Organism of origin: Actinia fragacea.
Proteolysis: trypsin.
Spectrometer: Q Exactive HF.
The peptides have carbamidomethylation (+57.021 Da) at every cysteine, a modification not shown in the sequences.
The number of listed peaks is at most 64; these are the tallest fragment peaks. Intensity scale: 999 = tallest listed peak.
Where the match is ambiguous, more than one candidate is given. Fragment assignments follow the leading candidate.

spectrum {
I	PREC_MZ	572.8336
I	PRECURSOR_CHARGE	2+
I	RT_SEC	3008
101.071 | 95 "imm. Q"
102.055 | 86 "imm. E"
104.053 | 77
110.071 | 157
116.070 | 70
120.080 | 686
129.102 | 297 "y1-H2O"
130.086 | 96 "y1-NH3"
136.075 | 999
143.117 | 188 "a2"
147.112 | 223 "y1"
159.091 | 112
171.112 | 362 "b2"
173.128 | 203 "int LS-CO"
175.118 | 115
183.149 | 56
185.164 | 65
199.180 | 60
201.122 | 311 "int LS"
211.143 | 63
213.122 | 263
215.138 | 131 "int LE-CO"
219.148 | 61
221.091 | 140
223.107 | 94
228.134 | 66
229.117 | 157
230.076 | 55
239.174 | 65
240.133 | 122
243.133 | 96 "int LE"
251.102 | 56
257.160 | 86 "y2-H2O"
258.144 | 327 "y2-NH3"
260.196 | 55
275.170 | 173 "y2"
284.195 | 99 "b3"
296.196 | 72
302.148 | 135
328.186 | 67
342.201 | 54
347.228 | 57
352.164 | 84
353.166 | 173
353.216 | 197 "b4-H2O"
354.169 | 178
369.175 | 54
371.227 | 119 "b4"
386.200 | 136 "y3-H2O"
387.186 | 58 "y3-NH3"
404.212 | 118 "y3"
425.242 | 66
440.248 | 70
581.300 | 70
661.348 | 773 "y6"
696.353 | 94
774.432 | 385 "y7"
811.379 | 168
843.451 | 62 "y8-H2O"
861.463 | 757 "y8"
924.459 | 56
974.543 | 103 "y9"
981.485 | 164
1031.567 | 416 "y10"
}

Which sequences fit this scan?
{"LGLSLSGLEQK": "99%"}

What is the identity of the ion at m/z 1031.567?
The annotation at m/z 1031.567 is y10, which stands for the last 10 residues (GLSLSGLEQK), charge 1+.